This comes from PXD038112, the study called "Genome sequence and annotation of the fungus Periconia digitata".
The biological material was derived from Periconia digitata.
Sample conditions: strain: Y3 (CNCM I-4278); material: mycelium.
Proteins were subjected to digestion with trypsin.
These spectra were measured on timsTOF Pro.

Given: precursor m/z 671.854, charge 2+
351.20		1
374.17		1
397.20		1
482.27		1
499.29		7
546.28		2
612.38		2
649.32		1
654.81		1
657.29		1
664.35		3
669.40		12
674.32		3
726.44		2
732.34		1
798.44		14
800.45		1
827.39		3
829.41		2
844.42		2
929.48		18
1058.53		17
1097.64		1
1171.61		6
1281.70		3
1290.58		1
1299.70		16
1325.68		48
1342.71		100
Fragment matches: y4 (499.29), y5 (612.38), y6 (669.40), y7 (798.44), y8 (929.48), y9 (1058.53), y10 (1171.61), b5 (674.32), b7 (844.42), y4-NH3 (482.27), b3-NH3 (397.20), b5-NH3 (657.29), b7-NH3 (827.39), precursor (1342.71), internal LEM (374.17)
Best hit: [Carbamyl]-KLEMEGLPNLR
Chance of being right: 90%
Elemental formula: C57H99N17O18S
Calculated monoisotopic mass: 1341.7075 Da
Explained intensity: 69%
Bonds covered: 7 of 10
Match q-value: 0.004
Precursor neutral mass: 1341.693 Da